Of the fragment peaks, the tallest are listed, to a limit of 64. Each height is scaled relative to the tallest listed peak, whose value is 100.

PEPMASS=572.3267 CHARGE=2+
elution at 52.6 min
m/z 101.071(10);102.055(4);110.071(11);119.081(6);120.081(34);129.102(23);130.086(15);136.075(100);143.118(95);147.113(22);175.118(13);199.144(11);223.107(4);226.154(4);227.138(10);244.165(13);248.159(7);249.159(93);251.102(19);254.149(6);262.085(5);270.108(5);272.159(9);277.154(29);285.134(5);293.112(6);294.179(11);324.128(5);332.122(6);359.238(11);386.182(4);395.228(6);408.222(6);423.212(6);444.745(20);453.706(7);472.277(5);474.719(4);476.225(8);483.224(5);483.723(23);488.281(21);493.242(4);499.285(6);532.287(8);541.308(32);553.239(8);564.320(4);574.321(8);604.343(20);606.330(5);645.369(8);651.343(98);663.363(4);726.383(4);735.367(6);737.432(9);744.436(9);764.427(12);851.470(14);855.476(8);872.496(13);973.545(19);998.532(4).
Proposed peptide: [Carbamidomethyl]-ITQVLHFTK
Conf.: 85%
Calculated mass: 1142.6448 Da
Error: -5.2 ppm
Matched intensity: 32%
Cleavages seen: 8 of 8
Precursor neutral mass: 1142.639 Da
Peak assignments: {"101.07": "imm. Q", "110.07": "imm. H", "120.08": "imm. F", "129.10": "y1-18", "130.09": "y1-17", "143.12": "a1", "147.11": "y1", "244.17": "a2", "248.16": "y2", "254.15": "b2-18", "272.16": "b2", "386.18": "internal-HFT", "395.23": "y3", "499.29": "b4", "532.29": "y4", "645.37": "y5", "744.44": "y6", "855.48": "y7-17", "872.50": "y7", "973.55": "y8"}

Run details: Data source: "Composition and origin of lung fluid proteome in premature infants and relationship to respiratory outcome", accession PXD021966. The biological material was derived from Homo sapiens. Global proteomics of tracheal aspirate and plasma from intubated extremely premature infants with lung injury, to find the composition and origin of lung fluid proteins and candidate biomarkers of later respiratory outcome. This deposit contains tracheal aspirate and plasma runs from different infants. Sample conditions: material: blood plasma; clinical group: intubated premature infant with lung injury. The sample was digested using trypsin. Spectra were recorded on Q Exactive using HCD fragmentation.